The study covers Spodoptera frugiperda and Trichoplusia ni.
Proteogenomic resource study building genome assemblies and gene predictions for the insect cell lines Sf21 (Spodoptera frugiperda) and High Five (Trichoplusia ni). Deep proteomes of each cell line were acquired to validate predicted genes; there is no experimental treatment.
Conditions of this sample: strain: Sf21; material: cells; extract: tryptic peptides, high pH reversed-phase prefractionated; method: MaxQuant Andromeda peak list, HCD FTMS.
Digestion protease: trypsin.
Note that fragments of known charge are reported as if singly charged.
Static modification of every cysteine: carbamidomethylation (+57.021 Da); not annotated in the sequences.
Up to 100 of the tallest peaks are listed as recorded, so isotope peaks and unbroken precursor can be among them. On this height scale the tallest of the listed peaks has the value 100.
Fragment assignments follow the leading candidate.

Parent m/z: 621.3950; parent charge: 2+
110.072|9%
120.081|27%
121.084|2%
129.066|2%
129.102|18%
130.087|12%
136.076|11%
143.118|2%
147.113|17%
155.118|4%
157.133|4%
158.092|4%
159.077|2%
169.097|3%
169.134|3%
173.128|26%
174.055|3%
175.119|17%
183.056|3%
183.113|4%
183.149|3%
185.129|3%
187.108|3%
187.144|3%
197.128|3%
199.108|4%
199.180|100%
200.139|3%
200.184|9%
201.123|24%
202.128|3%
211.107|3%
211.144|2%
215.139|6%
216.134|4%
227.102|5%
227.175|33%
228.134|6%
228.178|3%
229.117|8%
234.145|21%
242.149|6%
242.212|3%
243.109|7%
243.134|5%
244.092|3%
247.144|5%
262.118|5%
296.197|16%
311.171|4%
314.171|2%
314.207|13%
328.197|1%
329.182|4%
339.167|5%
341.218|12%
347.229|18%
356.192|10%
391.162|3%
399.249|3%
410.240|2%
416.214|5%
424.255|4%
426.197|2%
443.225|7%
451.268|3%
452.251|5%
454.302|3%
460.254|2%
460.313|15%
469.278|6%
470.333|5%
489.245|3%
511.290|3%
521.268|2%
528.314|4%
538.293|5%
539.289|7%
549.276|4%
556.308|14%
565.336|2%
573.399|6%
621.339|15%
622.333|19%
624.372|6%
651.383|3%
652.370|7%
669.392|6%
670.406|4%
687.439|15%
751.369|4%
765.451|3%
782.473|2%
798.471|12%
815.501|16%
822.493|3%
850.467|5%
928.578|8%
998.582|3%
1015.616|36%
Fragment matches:
m/z 129.102: y1-H2O+
m/z 130.087: y1-NH3+
m/z 147.113: y1+
m/z 173.128: int. LS-CO
m/z 183.113: int. LS-H2O
m/z 199.180: a2+
m/z 200.139: int. NL-CO
m/z 200.184: a2+ iso1
m/z 201.123: int. LS
m/z 202.128: int. LS iso1
m/z 216.134: y2-H2O+
m/z 227.175: b2+
m/z 228.134: int. NL
m/z 228.178: b2+ iso1
m/z 234.145: y2+
m/z 242.149: int. LQ
m/z 243.109: int. QN
m/z 296.197: b3-H2O+
m/z 311.171: int. SLQ-H2O
m/z 314.207: b3+
m/z 329.182: int. SLQ
m/z 341.218: int. NLL
m/z 347.229: y3+
m/z 356.192: int. LQN
m/z 399.249: y7-H2O++
m/z 443.225: int. SLQN
m/z 454.302: int. NLLL
m/z 460.313: y4+
m/z 469.278: int. LQNL
m/z 573.399: y5+
m/z 651.383: b6-H2O+
m/z 652.370: b6-NH3+
m/z 669.392: b6+
m/z 670.406: y6-NH3+
m/z 687.439: y6+
m/z 765.451: b7-NH3+
m/z 782.473: b7+
m/z 798.471: y7-NH3+
m/z 815.501: y7+
m/z 928.578: y8+
m/z 998.582: y9-NH3+
m/z 1015.616: y9+
Candidate: LLSLQNLLLSK - very strong
Modified residues: none
Calculated monoisotopic mass: 1240.7755 Da
Matched intensity: 65%
Backbone bonds with an ion: 9 of 10
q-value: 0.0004
Measured neutral mass: 1240.775 Da
Stretches of unproven order: none